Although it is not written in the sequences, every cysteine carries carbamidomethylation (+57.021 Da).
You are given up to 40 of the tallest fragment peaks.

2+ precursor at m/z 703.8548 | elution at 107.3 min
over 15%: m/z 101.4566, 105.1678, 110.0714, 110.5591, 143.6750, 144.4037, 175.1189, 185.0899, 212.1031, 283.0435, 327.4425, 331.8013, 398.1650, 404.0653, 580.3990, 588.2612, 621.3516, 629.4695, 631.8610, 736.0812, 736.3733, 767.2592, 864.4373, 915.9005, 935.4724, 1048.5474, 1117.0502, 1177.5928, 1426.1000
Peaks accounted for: 935.47 -> y7; 736.37 -> y5; 175.12 -> y1; 864.44 -> y6; 1177.59 -> y9; 1048.55 -> y8; 621.35 -> y4; 212.10 -> b2-H2O
Sequence: QTEIAQDIFWR - firm
Modified residues: none
Molecular formula: C64H95N17O19
Theoretical neutral mass: 1405.6990 Da
Mass error: -2.8 ppm
Matched intensity: 38%
Backbone bonds with an ion: 7 of 10
Protein's organism: Sparus aurata

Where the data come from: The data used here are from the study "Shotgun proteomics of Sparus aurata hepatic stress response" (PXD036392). Material from Sparus aurata was analysed. Sample conditions: material: liver; trial: net handling; time: 45 days. Enzymatic digestion was performed using trypsin. Spectra from Q Exactive.